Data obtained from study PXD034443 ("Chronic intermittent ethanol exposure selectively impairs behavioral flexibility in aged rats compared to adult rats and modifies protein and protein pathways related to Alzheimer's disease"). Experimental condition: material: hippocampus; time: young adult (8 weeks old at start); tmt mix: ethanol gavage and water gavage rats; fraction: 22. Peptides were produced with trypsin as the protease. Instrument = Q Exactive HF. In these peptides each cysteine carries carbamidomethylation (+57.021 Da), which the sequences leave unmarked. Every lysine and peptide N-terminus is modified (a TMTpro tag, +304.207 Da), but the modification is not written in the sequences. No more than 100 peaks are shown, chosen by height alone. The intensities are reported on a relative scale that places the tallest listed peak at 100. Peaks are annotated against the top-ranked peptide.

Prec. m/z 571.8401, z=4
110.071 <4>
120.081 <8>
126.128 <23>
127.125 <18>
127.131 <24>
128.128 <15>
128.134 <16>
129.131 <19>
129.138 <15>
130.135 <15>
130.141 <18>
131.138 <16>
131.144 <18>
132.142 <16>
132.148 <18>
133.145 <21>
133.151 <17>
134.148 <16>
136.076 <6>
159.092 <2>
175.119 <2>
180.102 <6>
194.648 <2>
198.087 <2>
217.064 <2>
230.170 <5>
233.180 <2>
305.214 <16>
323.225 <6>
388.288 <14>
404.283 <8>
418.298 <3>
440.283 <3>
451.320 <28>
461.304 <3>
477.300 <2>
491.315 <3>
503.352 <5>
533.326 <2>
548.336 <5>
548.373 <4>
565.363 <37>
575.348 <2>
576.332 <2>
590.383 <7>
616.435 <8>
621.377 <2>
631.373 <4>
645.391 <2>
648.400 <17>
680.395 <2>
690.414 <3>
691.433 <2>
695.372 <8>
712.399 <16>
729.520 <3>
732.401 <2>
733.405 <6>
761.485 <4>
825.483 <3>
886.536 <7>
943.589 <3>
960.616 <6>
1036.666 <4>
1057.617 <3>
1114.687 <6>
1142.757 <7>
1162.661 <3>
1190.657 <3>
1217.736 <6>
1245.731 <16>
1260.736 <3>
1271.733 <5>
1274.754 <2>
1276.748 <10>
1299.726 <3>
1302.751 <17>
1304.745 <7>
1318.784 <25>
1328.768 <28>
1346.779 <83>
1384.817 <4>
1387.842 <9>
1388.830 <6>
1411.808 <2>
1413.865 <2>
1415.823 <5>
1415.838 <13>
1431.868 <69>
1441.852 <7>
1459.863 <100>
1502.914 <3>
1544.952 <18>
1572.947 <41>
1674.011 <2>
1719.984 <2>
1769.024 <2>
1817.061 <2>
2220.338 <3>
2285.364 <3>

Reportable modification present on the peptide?
Yes, specifically oxidation on M13.

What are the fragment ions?
126.128 reporter ion
127.125 reporter ion
127.131 reporter ion
128.128 reporter ion
128.134 reporter ion
129.131 reporter ion
129.138 reporter ion
130.135 reporter ion
130.141 reporter ion
131.138 reporter ion
131.144 reporter ion
132.142 reporter ion
132.148 reporter ion
133.145 reporter ion
133.151 reporter ion
134.148 reporter ion
305.214 cleaved tag
404.283 b1+
451.320 y1+
491.315 b2+
548.336 y2-NH3+
565.363 y2+
590.383 b3+
648.400 y3-CH4SO+
691.433 b4+
695.372 y3-NH3+
712.399 y3+
732.401 y10-NH3++
761.485 y4-CH4SO+
825.483 y4+
943.589 b6-NH3+
960.616 b6+
1114.687 b8+
1217.736 a9+
1245.731 b9+
1260.736 y9-CH4SO+
1318.784 a10+
1328.768 b10-H2O+
1346.779 b10+
1431.868 a11+
1441.852 b11-H2O+
1459.863 b11+
1544.952 a12+
1572.947 b12+
1719.984 b13+
1817.061 y14-CH4SO+

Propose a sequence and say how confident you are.
VSVTIRPGMTLLM[Oxidation]NK - almost certain, 99%

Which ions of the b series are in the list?
b1, b2, b3, b4, b6, b8, b9, b10, b11, b12 and b13.

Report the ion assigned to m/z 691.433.
m/z 691.433 corresponds to b4+, i.e. the first 4 residues (VSVT), charge 1+.

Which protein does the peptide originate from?
D-dopachrome decarboxylase (Ddt, P80254), residues 38 to 52.

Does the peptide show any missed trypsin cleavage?
Zero missed sites.